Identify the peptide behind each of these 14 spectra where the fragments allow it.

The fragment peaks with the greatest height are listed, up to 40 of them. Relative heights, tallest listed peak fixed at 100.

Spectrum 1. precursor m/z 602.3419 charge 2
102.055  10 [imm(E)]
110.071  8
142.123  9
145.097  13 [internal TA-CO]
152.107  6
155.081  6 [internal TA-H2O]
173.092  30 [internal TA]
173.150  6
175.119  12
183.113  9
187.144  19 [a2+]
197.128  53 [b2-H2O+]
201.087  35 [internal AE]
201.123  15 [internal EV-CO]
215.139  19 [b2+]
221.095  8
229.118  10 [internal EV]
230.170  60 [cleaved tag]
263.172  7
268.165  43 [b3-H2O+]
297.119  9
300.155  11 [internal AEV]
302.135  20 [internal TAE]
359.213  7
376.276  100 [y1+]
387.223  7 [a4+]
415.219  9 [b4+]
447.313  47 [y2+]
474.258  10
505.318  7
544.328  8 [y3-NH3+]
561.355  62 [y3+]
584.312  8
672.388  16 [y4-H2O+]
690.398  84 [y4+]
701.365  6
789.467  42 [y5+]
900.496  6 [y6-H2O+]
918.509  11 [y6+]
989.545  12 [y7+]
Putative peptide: LTAEVENAK(+229.16)
How sure: 0.99
Alternatives: none

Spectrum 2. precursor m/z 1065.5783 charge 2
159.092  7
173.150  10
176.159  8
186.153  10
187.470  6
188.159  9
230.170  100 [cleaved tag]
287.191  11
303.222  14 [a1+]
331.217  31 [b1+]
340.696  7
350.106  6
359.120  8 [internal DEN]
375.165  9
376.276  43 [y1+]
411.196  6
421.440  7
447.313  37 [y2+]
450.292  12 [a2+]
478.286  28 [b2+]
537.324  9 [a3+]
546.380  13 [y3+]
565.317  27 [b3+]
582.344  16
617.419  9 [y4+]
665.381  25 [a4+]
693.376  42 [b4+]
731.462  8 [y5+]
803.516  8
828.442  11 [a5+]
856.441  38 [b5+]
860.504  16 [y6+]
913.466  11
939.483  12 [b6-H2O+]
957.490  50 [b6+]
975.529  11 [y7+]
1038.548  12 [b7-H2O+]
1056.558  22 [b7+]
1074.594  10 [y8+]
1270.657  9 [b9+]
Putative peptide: (+229.16)-TFSQYTVVDENAVAK(+229.16)
How sure: 0.99
Alternatives: none

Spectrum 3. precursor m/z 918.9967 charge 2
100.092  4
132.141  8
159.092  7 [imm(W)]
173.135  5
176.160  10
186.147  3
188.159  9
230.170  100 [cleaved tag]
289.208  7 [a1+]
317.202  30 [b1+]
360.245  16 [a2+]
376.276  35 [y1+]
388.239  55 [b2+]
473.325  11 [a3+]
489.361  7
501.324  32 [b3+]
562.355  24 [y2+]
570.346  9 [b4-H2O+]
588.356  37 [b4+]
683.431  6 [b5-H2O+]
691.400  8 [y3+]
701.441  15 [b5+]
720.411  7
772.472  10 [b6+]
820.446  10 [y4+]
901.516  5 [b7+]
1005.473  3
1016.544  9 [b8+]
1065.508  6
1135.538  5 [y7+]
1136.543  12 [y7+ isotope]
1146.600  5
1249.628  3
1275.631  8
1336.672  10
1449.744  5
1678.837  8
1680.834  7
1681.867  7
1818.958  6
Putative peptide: (+229.16)-SAISIAEDEEWK(+229.16) isolated at M+1
How sure: 0.50
Alternatives: (+229.16)-SAISLAEDEEWK(+229.16) isolated at M+1, probability 0.50

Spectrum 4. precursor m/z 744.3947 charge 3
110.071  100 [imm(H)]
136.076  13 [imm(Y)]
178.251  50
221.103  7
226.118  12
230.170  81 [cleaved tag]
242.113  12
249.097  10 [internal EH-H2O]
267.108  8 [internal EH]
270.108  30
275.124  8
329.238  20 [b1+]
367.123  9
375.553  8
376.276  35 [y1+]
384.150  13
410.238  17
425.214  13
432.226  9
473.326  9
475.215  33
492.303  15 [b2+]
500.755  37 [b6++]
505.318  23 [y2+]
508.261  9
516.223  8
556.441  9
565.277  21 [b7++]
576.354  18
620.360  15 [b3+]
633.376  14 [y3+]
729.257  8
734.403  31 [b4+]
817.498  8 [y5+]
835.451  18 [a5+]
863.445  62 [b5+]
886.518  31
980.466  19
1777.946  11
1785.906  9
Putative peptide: (+229.16)-VYQNEHEVGEAIQEK(+229.16)
How sure: 0.99
Alternatives: none

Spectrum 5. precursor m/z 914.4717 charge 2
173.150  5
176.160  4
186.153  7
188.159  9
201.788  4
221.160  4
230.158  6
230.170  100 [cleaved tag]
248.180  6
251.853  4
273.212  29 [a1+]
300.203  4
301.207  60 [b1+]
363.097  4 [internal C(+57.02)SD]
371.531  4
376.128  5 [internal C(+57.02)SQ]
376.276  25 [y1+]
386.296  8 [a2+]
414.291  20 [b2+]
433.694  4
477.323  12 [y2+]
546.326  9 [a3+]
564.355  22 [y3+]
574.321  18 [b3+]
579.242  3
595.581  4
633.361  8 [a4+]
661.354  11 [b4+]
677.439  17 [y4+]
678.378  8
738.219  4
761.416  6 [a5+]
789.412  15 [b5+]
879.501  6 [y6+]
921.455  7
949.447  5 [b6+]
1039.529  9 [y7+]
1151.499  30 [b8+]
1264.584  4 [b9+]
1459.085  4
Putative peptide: (+229.16)-AIC(+57.02)SQC(+57.02)SDISTK(+229.16)
How sure: 0.99
Alternatives: none

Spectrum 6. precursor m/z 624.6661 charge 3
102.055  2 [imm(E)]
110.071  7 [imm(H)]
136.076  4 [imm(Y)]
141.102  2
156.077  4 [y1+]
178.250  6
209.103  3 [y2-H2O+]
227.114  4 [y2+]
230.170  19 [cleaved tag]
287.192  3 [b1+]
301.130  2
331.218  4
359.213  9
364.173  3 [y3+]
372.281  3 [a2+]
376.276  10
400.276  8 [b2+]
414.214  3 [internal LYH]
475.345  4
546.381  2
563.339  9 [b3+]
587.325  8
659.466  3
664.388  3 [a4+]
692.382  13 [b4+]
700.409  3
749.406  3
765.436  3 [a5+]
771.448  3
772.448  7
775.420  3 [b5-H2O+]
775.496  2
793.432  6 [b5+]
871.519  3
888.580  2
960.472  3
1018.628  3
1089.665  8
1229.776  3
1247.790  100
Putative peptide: (+229.16)-GIYETPAGTILYHAH
How sure: 0.99
Alternatives: none

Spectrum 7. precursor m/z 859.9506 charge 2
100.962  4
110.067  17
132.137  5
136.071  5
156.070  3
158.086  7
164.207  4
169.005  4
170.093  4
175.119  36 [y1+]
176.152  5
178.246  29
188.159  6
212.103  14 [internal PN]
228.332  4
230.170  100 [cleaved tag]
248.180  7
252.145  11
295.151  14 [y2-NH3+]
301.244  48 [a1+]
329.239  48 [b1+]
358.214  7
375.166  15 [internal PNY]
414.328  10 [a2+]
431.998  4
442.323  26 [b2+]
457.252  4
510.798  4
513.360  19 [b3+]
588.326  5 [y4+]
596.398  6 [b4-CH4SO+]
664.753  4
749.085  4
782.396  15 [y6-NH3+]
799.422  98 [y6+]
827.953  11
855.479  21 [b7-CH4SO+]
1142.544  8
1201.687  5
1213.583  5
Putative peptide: (+229.16)-VLAM(+15.99)SGDPNYLHR isolated at M+1
How sure: 0.99
Alternatives: none

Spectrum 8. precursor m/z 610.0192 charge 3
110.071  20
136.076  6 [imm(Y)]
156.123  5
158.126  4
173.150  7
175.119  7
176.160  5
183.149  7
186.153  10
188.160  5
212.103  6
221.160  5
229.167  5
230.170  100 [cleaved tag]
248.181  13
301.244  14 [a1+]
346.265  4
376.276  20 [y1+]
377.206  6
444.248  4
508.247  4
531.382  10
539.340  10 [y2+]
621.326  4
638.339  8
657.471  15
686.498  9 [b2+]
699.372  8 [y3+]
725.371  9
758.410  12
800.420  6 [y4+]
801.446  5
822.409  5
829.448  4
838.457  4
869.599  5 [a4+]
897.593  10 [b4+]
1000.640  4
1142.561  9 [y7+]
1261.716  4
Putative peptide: (+229.16)-VK(+229.16)PNMTC(+57.02)YK(+229.16)
How sure: 0.99
Alternatives: none

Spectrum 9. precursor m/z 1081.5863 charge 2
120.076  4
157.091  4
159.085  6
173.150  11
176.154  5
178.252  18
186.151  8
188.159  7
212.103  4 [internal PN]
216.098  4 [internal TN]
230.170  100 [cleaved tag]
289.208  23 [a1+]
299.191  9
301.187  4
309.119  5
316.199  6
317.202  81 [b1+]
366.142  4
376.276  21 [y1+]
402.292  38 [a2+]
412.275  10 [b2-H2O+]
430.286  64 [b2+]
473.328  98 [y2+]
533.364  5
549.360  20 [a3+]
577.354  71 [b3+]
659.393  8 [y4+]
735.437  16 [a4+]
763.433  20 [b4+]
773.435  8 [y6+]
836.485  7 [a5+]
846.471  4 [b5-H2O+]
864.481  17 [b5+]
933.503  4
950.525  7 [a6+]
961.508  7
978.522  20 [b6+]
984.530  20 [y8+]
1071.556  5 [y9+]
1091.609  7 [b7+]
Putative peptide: (+229.16)-SIFWTNLSPNGGGEPK(+229.16)
How sure: 0.99
Alternatives: none

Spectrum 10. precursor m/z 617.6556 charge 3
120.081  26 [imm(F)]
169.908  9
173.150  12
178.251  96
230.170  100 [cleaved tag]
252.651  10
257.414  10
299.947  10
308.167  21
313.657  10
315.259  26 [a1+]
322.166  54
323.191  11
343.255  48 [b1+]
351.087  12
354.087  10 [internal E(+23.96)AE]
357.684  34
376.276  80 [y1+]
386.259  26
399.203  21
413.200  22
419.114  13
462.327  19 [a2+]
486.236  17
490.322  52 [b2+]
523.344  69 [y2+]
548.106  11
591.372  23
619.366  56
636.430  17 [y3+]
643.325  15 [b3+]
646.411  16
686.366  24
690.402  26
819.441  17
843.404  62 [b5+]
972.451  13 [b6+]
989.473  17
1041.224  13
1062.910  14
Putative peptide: (+229.16)-LFEAEEQDLFK(+229.16), carrying an aluminium ion in place of three protons (+23.958 Da) at an undetermined site
How sure: 0.90
Alternatives: none

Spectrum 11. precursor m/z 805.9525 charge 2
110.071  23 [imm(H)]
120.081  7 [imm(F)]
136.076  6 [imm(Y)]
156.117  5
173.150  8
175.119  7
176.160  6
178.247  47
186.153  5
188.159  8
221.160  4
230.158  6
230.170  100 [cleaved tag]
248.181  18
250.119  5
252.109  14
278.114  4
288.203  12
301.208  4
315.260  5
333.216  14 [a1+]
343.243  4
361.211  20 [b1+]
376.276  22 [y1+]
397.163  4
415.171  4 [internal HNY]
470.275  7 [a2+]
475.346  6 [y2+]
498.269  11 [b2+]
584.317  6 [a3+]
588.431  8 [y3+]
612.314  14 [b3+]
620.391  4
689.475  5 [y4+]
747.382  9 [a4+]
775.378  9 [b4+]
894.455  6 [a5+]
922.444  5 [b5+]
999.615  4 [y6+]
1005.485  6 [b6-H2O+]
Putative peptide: (+229.16)-MHNYFTLVK(+229.16)
How sure: 0.90
Alternatives: none

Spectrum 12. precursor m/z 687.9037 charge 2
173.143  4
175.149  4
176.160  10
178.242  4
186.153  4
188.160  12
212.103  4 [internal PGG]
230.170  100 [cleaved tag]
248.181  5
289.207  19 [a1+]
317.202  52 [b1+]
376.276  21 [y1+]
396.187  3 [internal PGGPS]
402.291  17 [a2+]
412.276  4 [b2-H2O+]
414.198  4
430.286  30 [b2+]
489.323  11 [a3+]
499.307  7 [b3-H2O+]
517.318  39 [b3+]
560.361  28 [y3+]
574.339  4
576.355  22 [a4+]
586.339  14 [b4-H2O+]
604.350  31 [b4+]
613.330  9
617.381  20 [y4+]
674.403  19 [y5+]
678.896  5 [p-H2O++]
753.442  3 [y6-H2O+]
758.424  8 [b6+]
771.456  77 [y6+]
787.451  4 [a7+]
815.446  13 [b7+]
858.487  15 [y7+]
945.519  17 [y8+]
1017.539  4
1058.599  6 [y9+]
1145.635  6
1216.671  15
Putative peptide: (+229.16)-SLSSPGGPSK(+229.16)
How sure: 0.99
Alternatives: none

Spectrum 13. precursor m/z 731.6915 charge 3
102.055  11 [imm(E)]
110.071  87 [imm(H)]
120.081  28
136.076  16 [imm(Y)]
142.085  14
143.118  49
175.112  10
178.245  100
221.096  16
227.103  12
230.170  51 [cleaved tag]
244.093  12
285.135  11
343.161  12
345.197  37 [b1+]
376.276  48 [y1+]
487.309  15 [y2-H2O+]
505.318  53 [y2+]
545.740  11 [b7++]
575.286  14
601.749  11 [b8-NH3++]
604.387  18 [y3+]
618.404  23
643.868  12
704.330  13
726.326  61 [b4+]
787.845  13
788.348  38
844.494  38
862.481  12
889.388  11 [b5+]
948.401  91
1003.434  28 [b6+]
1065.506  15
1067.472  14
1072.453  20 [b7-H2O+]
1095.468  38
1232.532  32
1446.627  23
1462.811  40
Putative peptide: (+229.16)-DHEDYNSELQEVEK(+229.16)
How sure: 0.90
Alternatives: none

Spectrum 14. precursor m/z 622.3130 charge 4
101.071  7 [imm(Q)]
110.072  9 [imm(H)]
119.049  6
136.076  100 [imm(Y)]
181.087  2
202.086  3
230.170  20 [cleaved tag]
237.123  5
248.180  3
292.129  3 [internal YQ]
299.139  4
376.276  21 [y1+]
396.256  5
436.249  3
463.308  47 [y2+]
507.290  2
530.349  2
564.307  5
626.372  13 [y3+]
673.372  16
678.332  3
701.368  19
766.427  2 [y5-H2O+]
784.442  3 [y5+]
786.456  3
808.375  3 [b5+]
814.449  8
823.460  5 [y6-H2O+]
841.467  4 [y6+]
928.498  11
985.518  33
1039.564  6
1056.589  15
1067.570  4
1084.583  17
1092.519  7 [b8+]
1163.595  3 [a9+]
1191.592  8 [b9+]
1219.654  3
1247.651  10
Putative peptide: (+229.16)-C(+57.02)H(+15.99)AGHLNGVYYQGGTYSK(+229.16)
How sure: 0.20
Alternatives: (+229.16)-C(+57.02)HAGH(+15.99)LNGVYYQGGTYSK(+229.16), probability 0.20; none of these, probability 0.60

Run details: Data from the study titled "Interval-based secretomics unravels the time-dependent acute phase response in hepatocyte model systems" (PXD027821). Source species: Homo sapiens. Enzymatic digestion was performed using trypsin. Spectrometer: Q Exactive.